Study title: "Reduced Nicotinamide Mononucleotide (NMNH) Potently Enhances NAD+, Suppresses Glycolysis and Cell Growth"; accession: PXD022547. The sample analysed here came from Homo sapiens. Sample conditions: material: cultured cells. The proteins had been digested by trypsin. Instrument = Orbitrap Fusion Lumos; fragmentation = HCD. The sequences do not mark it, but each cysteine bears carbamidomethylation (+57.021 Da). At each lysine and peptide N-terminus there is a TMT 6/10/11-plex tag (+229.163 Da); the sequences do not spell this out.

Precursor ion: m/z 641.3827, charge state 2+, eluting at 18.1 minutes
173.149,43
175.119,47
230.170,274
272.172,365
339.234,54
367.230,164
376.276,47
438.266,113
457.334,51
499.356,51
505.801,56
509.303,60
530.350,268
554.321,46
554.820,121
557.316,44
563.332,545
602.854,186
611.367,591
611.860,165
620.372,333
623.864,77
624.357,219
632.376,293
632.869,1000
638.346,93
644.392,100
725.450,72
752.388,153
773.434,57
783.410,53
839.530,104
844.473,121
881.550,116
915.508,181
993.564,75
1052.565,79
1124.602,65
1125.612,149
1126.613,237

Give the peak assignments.
175.119	y1 +R
272.172	y2 +P
557.316	y4 +RE
783.410	y6 +PE
499.356	b2 +LR
725.450	b4 +PE
881.550	b5 +R
505.801	b6++ +E
554.321	b7++ +P
993.564	b6-NH3
632.376	precursor-H2O++
632.869	precursor-NH3++
230.170	cleaved tag

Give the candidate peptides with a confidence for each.
LRPEREPR
ID confidence: 99%
Could also be: none close

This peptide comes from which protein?
Transcription intermediary factor 1-beta (TRIM28, Q13263), residues 72 to 79.

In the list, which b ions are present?
b2, b4, b5, b6 and b7.